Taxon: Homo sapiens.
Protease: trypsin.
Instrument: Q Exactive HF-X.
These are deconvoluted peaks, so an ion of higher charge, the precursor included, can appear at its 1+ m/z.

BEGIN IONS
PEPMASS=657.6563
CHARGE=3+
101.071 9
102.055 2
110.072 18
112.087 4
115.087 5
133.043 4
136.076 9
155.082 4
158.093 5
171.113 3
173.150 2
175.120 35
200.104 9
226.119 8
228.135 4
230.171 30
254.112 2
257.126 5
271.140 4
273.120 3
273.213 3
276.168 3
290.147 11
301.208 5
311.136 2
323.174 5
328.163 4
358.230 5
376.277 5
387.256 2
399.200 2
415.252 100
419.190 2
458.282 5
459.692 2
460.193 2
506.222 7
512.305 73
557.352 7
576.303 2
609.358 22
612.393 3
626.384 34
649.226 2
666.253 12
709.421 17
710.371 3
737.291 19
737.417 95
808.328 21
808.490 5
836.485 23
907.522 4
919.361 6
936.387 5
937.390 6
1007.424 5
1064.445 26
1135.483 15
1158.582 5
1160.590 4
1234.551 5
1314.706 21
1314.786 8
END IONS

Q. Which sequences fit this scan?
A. [TMT6plex]-AGGPPQVAGAQAAC[Carbamidomethyl]SEDR
Confidence in the match: confident

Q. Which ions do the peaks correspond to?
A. immonium Q = 101.071; immonium E = 102.055; immonium R-NH3 = 112.087; immonium C(cam) = 133.043; internal GP = 155.082; y_1-NH3+ = 158.093; internal VA = 171.113; y_1+ = 175.120; internal AQ = 200.104; internal PQ = 226.119; internal QV = 228.135; whole tag = 230.171; internal GAQ = 257.126; internal AQA = 271.140; y_2-NH3+ = 273.120; a_1+ = 273.213; y_2+ = 290.147; b_1+ = 301.208; internal PPQ = 323.174; internal AGAQ = 328.163; b_2+ = 358.230; a_3+ = 387.256; b_3+ = 415.252; y_3+ = 419.190; y_8-H2O++ = 459.692; y_8-H2O++ isotope = 460.193; y_4+ = 506.222; b_4+ = 512.305; b_5+ = 609.358; y_5-NH3+ = 649.226; y_5+ = 666.253; a_6+ = 709.421; y_6+ = 737.291; b_6+ = 737.417; y_7+ = 808.328; a_7+ = 808.490; b_7+ = 836.485; b_8+ = 907.522; y_8-NH3+ = 919.361; y_8+ = 936.387; y_9+ = 1007.424; y_10+ = 1064.445; y_11+ = 1135.483; y_12+ = 1234.551